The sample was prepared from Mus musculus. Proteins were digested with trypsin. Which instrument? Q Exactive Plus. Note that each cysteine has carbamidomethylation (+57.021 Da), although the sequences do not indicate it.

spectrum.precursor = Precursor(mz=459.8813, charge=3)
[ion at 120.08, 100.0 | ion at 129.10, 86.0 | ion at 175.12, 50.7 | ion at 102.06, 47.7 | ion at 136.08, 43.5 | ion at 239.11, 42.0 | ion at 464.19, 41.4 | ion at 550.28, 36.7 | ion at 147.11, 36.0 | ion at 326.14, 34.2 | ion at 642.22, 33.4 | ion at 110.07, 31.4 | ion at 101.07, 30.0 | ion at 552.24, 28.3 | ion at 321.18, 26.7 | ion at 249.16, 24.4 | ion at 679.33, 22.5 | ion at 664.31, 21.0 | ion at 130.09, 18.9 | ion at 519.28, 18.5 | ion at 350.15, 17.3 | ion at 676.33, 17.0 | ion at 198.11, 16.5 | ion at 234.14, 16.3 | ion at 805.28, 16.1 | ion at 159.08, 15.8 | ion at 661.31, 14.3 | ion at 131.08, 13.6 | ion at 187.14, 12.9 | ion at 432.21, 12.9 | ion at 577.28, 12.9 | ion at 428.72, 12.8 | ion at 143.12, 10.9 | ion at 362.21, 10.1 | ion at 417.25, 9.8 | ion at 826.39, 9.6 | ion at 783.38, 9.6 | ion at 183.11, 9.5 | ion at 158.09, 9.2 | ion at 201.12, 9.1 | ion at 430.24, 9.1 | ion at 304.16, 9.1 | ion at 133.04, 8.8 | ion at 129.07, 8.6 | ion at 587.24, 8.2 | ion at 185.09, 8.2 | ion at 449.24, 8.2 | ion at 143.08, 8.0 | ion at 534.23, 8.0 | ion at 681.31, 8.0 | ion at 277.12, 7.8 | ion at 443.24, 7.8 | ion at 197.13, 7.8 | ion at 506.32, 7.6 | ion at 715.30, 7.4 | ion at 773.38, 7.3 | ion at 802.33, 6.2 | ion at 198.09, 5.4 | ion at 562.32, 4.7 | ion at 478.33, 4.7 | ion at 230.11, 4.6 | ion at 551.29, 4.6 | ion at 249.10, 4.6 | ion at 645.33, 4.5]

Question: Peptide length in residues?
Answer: The peptide has 12 residues.

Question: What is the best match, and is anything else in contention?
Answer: THSPEFETQSSK 99%

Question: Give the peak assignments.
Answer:
* 101.07 = imm Q
* 102.06 = imm E
* 110.07 = imm H
* 120.08 = imm F
* 129.10 = y1-H2O
* 130.09 = y1-NH3
* 147.11 = y1
* 234.14 = y2
* 239.11 = b2
* 321.18 = y3
* 326.14 = b3
* 432.21 = y4-NH3
* 449.24 = y4
* 534.23 = b5-H2O
* 550.28 = y5
* 552.24 = b5
* 661.31 = y6-H2O
* 679.33 = y6
* 826.39 = y7

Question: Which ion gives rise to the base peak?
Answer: The peak at m/z 120.08 is assigned to imm F, which represents the immonium ion of phenylalanine.